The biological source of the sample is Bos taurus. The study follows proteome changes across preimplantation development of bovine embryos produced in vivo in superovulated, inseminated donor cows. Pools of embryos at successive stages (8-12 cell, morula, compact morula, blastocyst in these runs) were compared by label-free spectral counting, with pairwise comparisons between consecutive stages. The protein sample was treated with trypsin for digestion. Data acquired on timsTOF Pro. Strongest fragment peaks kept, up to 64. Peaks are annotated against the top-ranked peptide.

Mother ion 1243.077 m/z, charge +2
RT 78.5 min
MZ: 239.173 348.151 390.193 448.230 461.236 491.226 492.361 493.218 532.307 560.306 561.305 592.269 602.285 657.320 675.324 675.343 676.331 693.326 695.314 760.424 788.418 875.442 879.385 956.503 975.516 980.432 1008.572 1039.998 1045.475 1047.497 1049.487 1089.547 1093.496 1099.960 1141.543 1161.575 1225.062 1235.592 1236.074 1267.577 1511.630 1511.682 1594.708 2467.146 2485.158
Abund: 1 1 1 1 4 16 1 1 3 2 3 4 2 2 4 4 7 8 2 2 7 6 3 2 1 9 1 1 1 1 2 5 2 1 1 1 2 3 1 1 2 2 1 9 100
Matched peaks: {"y4": 491.23, "y5": 592.27, "y6": 693.33, "y8": 879.39, "y9": 980.43, "y12": 1267.58, "y14": 1511.63, "b4": 461.24, "b5": 560.31, "b6": 675.34, "b7": 788.42, "b8": 875.44, "b10": 1089.55, "y6-H2O": 675.32, "b6-H2O": 657.32, "b9-H2O": 956.50, "a5": 532.31, "a7": 760.42, "parent": 2485.16, "int(FEA)": 348.15}
Candidate peptides:
- LFEAVDLSVDESSLTGETTPC[+57.0215]SK (confidence 0.99)
Calculated mass: 2484.1578 Da | Explained intensity: 79% | Organism: Bos taurus | Neutral mass: 2484.139 Da | Residues whose order the peaks leave open: L1-A4, S12-L14, G16-E17, P20-K23